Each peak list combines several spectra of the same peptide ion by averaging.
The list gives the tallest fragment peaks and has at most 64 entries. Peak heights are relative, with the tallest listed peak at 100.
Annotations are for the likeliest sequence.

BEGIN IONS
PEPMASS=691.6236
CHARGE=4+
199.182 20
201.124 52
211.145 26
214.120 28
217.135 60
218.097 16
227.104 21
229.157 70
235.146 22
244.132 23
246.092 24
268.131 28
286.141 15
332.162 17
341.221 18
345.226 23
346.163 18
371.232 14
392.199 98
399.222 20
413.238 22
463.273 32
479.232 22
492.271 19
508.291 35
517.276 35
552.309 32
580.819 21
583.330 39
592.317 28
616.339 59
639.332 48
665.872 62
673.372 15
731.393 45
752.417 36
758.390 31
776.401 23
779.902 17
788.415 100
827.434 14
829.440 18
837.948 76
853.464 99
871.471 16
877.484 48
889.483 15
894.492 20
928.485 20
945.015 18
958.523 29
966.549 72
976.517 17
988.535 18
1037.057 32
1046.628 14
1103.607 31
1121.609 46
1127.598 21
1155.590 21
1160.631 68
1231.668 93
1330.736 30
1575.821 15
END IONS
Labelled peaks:
b2+ 201.124
internal-VN 214.120
internal-NM-CO 218.097
internal-NM 246.092
internal-PST-H2O 268.131
internal-PST 286.141
internal-SPF 332.162
y3+ 345.226
internal-PFF 392.199
internal-PSTI 399.222
internal-SPFF 479.232
y4+ 508.291
y9++ 552.309
y10++ 580.819
b5+ 592.317
y11++ 616.339
y5+ 639.332
y12++ 665.872
b6-H2O+ 673.372
y13++ 731.393
y6+ 752.417
y14-NH3++ 779.902
y15-NH3++ 829.440
y15++ 837.948
y7+ 853.464
y16++ 894.492
y17++ 945.015
y8+ 966.549
b9+ 976.517
y18++ 988.535
y19++ 1037.057
y9+ 1103.607
y10+ 1160.631
y11+ 1231.668
y12+ 1330.736
y14+ 1575.821
Sequence: ISPFFVPSTIVNMVAGHLTIMYGLR (confidence 99%)
Mods: none
Formula: C129H203N31O32S2
Backbone bonds with an ion: 19 of 24
From protein: 3-oxoacyl-[acyl-carrier-protein] synthase 2 (fabF, P0AAI5)
Position in protein: 130-154
Organism: Escherichia coli

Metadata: Species sampled: Escherichia coli. Fragmentation method: HCD.